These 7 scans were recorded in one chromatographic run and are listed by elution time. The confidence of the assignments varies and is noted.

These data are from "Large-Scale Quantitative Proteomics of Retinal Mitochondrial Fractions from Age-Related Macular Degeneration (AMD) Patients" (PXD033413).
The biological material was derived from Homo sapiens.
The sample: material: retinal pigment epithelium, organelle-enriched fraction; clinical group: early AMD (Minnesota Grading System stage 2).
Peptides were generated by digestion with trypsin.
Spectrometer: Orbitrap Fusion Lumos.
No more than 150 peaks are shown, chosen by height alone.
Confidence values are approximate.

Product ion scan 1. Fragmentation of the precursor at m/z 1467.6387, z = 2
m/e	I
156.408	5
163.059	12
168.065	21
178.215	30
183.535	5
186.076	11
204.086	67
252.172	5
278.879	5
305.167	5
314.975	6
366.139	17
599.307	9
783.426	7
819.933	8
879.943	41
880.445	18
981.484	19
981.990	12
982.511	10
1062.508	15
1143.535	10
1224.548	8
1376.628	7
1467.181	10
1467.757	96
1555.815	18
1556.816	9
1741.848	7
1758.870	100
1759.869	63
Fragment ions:
168.065  HexNAc-2H2O
186.076  HexNAc-H2O
204.086  HexNAc
366.139  HexHexNAc
599.307  y4
783.426  y6
879.943  Y1^2+
880.445  Y1^2+ isotope
981.484  Y2^2+
981.990  Y2^2+ isotope
982.511  y8
1062.508  Y3^2+
1143.535  Y4^2+
1224.548  Y5^2+
1555.815  Y0
1556.816  Y0 isotope
1758.870  Y1
1759.869  Y1 isotope
Peptide: SAN[+1378.4757]STLAQALHWTR (0.90)

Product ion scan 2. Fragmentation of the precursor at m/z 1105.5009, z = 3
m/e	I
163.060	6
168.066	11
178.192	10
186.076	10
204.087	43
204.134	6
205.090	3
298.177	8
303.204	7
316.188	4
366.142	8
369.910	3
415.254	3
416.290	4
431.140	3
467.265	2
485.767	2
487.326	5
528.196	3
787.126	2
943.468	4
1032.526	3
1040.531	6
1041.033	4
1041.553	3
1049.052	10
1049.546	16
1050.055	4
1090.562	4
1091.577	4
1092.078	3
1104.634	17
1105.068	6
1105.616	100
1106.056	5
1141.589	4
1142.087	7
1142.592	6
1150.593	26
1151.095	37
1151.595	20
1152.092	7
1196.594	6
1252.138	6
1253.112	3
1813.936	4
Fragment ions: none
Peptide: unknown

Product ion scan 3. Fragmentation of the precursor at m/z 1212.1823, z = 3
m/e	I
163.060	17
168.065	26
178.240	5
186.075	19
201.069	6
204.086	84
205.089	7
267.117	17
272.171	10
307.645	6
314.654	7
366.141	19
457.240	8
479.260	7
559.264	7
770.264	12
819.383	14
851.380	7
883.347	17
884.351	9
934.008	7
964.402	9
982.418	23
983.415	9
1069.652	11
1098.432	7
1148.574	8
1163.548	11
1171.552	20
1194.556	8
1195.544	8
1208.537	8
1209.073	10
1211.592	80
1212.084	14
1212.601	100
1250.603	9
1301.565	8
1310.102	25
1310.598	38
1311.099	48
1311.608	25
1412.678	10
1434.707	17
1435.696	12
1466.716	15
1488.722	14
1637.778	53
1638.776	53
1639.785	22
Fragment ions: none
Peptide: no peptide assigned

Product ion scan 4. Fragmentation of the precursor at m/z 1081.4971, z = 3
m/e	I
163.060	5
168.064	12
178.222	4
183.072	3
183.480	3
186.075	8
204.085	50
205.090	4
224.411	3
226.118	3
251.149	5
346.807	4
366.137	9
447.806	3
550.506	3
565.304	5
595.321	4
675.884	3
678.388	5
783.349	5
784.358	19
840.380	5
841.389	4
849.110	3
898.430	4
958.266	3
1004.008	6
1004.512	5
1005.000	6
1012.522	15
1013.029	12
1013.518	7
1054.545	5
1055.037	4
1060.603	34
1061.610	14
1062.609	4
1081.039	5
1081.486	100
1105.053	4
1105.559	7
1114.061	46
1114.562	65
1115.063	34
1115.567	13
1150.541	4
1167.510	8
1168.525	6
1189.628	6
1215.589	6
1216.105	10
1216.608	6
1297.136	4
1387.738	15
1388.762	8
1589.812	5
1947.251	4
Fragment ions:
168.064  HexNAc-2H2O
186.075  HexNAc-H2O
204.085  HexNAc
205.090  HexNAc isotope
251.149  b2
366.137  HexHexNAc
565.304  y5
595.321  y11^2+
678.388  y6
1012.522  Y0^2+
1013.029  Y0^2+ isotope
1060.603  y10
1061.610  y10 isotope
1062.609  y10 2nd isotope
1114.061  Y1^2+
1114.562  Y1^2+ isotope
1115.063  Y1^2+ 2nd isotope
1115.567  Y1^2+ 3rd isotope
1387.738  y13
Peptide: HLN[+1216.4229]ASNPTEPATIIFTAAR as its M+2 isotope (0.90)

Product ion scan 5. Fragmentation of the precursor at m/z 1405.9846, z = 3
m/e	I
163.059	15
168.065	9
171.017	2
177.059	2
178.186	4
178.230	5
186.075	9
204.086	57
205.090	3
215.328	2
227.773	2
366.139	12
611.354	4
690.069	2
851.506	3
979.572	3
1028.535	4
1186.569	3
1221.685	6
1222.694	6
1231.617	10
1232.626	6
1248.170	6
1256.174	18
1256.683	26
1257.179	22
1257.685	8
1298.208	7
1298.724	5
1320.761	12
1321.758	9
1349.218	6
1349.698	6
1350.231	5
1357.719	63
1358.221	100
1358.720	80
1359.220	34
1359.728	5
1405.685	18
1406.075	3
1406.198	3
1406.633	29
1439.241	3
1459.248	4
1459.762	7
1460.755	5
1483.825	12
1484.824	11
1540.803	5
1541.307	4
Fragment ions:
168.065  HexNAc-2H2O
186.075  HexNAc-H2O
204.086  HexNAc
205.090  HexNAc isotope
366.139  HexHexNAc
611.354  b12^2+
851.506  b8
979.572  b10
1028.535  y9
1221.685  b12
1222.694  b12 isotope
1256.174  Y0^2+
1256.683  Y0^2+ isotope
1257.179  Y0^2+ 2nd isotope
1257.685  Y0^2+ 3rd isotope
1320.761  b13
1321.758  b13 isotope
1357.719  Y1^2+
1358.221  Y1^2+ isotope
1358.720  Y1^2+ 2nd isotope
1359.220  Y1^2+ 3rd isotope
1459.248  Y2^2+
1459.762  Y2^2+ isotope
1483.825  b14
1484.824  b14 isotope
Peptide: ARPVITVNAGLEVYPSILNQDN[+1702.5813]K as its M+2 isotope (0.90)

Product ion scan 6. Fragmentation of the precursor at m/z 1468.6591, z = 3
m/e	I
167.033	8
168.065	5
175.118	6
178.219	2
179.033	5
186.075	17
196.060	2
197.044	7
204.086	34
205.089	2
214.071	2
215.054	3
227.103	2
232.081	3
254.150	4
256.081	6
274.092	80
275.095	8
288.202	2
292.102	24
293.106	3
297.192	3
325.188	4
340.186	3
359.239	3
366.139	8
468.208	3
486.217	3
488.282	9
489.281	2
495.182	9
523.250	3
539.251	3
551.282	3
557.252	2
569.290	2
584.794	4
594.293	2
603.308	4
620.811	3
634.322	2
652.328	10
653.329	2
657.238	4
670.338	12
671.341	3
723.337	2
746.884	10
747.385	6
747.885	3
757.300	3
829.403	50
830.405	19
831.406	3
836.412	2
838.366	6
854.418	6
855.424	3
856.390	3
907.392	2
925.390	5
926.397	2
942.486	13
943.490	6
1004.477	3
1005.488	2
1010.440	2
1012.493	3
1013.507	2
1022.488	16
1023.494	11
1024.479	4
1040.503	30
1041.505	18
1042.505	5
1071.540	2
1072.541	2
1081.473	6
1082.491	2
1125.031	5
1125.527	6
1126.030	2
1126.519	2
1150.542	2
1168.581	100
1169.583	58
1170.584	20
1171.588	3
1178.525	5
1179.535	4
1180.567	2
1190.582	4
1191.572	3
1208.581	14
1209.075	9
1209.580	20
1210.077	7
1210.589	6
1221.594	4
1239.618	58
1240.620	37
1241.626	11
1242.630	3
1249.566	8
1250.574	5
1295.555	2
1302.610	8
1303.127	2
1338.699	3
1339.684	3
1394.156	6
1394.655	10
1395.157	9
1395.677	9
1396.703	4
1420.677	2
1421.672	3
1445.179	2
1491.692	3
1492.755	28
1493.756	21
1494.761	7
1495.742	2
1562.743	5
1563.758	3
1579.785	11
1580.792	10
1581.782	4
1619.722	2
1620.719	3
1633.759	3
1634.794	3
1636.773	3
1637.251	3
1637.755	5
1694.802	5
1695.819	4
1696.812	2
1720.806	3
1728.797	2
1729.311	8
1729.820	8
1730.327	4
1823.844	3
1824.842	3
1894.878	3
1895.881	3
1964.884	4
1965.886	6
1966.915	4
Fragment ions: none
Peptide: none found

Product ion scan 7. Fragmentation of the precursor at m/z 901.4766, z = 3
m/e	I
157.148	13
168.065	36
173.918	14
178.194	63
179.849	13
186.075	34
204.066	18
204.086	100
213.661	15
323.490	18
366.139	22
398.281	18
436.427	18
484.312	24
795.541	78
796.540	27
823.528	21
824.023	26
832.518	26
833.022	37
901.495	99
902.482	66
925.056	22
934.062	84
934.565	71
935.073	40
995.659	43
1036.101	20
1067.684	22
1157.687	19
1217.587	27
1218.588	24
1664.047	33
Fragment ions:
168.065  HexNAc-2H2O
186.075  HexNAc-H2O
204.086  HexNAc
366.139  HexHexNAc
398.281  y7^2+
484.312  b4
795.541  y7
796.540  y7 isotope
832.518  Y0^2+
833.022  Y0^2+ isotope
934.062  Y1^2+
934.565  Y1^2+ isotope
935.073  Y1^2+ 2nd isotope
995.659  y9
1664.047  Y0
Peptide: ELKLNASLPALLLIR carrying about 1038 Da of N-glycan of unsettled composition (0.90)